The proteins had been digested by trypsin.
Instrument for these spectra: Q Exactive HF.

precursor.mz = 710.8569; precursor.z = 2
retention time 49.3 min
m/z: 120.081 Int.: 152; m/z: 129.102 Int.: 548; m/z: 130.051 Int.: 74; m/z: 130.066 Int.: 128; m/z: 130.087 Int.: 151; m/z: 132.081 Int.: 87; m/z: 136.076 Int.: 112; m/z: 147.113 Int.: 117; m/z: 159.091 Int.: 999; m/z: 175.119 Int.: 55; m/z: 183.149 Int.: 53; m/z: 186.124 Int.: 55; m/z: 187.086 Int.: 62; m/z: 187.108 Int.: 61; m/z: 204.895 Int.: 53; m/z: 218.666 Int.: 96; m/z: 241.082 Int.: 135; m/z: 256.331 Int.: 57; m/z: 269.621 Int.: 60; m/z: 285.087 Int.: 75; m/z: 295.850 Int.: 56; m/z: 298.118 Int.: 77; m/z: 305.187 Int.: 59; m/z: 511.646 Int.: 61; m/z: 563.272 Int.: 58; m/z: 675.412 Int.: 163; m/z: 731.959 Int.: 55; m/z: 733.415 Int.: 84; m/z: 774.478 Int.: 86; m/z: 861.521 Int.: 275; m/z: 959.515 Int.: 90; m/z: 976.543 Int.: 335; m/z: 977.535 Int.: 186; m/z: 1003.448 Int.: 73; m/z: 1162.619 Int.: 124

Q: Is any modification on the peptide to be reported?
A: Modified: yes (acetylation on the N-terminus).

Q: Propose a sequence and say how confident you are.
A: [Acetyl]-SEWDSVTRIGTK [99%]

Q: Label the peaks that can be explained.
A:
y1 +K: 147.113
y3 +GT: 305.187
y6 +TRI: 675.412
y7 +V: 774.478
y8 +S: 861.521
y9 +D: 976.543
y10 +W: 1162.619
b1 +[Acetyl]-S: 130.051
b8: 1003.448
y1-H2O: 129.102
y1-NH3: 130.087
y9-NH3: 959.515
b2-H2O: 241.082
internal SV: 187.108
imm. W: 159.091

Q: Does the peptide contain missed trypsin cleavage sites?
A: Missed cleavage count: 1; located after R8.

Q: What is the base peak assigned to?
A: The peak at m/z 159.091 is assigned to imm. W, which represents the immonium ion of tryptophan.